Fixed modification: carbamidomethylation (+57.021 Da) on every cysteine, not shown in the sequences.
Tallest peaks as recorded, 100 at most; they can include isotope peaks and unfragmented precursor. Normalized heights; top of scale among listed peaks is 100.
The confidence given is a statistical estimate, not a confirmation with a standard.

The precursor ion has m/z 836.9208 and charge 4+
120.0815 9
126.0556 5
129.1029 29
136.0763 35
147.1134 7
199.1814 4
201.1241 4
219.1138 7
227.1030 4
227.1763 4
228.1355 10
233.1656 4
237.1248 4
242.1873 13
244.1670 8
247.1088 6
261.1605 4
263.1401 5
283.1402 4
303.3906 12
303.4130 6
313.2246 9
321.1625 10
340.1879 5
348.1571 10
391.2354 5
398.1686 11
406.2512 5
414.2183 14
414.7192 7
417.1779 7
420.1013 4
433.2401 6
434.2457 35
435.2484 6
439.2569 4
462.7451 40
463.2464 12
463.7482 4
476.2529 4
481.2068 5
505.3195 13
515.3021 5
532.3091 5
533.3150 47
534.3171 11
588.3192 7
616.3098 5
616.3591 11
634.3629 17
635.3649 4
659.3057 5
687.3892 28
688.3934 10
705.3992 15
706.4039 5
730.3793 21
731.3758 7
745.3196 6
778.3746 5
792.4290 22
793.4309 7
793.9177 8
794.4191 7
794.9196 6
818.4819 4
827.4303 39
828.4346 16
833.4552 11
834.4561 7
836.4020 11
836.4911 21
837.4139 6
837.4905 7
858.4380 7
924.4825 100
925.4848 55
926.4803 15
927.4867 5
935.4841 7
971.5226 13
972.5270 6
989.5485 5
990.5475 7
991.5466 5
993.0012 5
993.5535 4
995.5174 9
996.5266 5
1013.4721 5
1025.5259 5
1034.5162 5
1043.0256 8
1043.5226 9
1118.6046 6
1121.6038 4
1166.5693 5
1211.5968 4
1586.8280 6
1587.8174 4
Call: LKAPFGDELPAKGFDPGQDTYTAPPPSGENVK with an M+1 precursor (very likely)
Theoretical neutral mass: 3342.6408 Da
Intensity explained: 54%
Protein match: Aconitate hydratase, mitochondrial (mAcon1, Q9VIE8)
Taxon: Drosophila melanogaster
Precursor neutral mass: 3343.654 Da (M+1 peak)
Residues the ladder does not order: L1-K2, P4-E8, P10-K12, G13-D15, P16-T20, Y21-T22, P26-V31
Peak annotations: Imm-F at 120.0815 | y1-H2O at 129.1029 | Imm-Y at 136.0763 | y1 at 147.1134 | b2 at 242.1873 | int PGQ at 283.1402 | b3 at 313.2246 | int ELP at 340.1879 | int DPGQ at 398.1686 | y8 2+ at 414.2183 | y8 2+ iso1 at 414.7192 | int PFGD at 417.1779 | y9 2+ at 462.7451 | y9 2+ iso1 at 463.2464 | y9 2+ iso2 at 463.7482 | int PAKGFD at 616.3098 | b12 2+ at 634.3629 | int PFGDEL at 659.3057 | y7 at 730.3793 | y7 iso1 at 731.3758 | b15 2+ at 793.9177 | b15 2+ iso1 at 794.4191 | b15 2+ iso2 at 794.9196 | y8 at 827.4303 | y8 iso1 at 828.4346 | b8 at 858.4380 | y9 at 924.4825 | y9 iso1 at 925.4848 | y9 iso2 at 926.4803 | y9 iso3 at 927.4867 | b9 at 971.5226 | b9 iso1 at 972.5270 | y10 at 995.5174 | y10 iso1 at 996.5266 | b20-NH3 2+ at 1034.5162 | b20 2+ at 1043.0256 | b20 2+ iso1 at 1043.5226 | b11-H2O at 1121.6038 | b22-NH3 2+ at 1166.5693 | b15 at 1586.8280

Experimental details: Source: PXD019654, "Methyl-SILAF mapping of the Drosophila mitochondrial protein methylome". The sample derives from Drosophila melanogaster. Proteolytic enzyme: trypsin. Fragmentation was done with HCD.